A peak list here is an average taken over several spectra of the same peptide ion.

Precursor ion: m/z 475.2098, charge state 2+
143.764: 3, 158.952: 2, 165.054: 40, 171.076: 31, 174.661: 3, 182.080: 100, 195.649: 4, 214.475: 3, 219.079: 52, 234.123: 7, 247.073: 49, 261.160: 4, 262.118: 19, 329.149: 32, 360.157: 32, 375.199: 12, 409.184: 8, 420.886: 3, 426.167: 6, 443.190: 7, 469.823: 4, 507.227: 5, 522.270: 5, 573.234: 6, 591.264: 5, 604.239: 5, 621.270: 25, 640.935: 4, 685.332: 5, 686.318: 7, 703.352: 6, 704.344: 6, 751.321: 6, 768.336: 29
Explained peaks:
182.08 → y1
219.08 → a2
234.12 → internal FN-CO
247.07 → b2
261.16 → internal IF
262.12 → internal FN
329.15 → y2
360.16 → b3
375.20 → internal IFN
409.18 → internal FNF
426.17 → y3-NH3
443.19 → y3
507.23 → b4
522.27 → internal IFNF
573.23 → y4-NH3
604.24 → b5-NH3
621.27 → b5
686.32 → y5-NH3
768.34 → b6
Interpretation: DMIFNFY, 99%
Modifications: none
Elemental formula: C46H60N8O12S
Monoisotopic mass: 948.4051 Da
Explained intensity: 77%
Bonds covered: 5 of 6

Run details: Frag. method: HCD.